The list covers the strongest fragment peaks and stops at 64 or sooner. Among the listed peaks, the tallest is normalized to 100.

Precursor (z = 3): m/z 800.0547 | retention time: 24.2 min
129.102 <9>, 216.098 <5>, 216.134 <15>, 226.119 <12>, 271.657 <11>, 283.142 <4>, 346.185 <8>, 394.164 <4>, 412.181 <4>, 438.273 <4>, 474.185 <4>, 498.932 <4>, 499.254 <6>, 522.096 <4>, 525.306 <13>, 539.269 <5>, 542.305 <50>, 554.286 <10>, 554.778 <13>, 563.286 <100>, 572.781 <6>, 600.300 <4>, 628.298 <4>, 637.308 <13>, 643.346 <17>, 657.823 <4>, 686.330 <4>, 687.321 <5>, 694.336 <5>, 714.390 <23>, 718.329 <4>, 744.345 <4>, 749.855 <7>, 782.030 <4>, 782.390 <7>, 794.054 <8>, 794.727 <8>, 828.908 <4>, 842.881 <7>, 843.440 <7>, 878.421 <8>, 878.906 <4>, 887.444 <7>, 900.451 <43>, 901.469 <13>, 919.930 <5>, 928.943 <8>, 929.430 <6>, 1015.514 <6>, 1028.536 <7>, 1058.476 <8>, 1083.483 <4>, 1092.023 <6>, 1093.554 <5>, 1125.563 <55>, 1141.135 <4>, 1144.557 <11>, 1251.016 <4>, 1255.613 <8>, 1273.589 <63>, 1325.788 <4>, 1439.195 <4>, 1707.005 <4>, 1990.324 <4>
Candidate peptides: {"SKPDATSISQEEPQGEATPVGNR": "99%"}
Modified residues: none
Monoisotopic mass: 2397.1408 Da
Mass error: +0.6 ppm
Cleavages seen: 14 of 22
Observed mass: 2397.142 Da
Stretches of unproven order: S1-K2, P3-A5, I8-S9, P13-Q14, P19-V20, G21-R23
Assignments: 563.286 (y11²⁺) | 1273.589 (b12) | 1125.563 (y11) | 542.305 (y5) | 900.451 (y9) | 714.390 (y7) | 643.346 (y6) | 216.134 (b2) | 637.308 (b12²⁺) | 554.778 (y11-NH3²⁺) | 226.119 (internal PQ) | 1144.557 (b11) | 271.657 (y5²⁺) | 554.286 (y11-H2O²⁺) | 346.185 (y3) | 928.943 (b18²⁺) | 794.054 (prec-H2O³⁺) | 878.421 (b17²⁺) | 843.440 (y8) | 842.881 (b16²⁺) | 749.855 (b14²⁺) | 782.390 (b8-H2O) | 887.444 (b9) | 1015.514 (b10) | 1092.023 (y21²⁺) | 499.254 (b5) | 572.781 (b11²⁺) | 919.930 (b18-H2O²⁺) | 687.321 (b7) | 216.098 (internal SQ) | 474.185 (internal SQEE) | 1083.483 (y21-NH3²⁺) | 412.181 (internal EPQG) | 628.298 (b12-H2O²⁺) | 283.142 (internal PQG) | 600.300 (b6)

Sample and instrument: Sample conditions: run type: standard. The experiment used HCD for fragmentation. These are synthetic peptides, not a digest.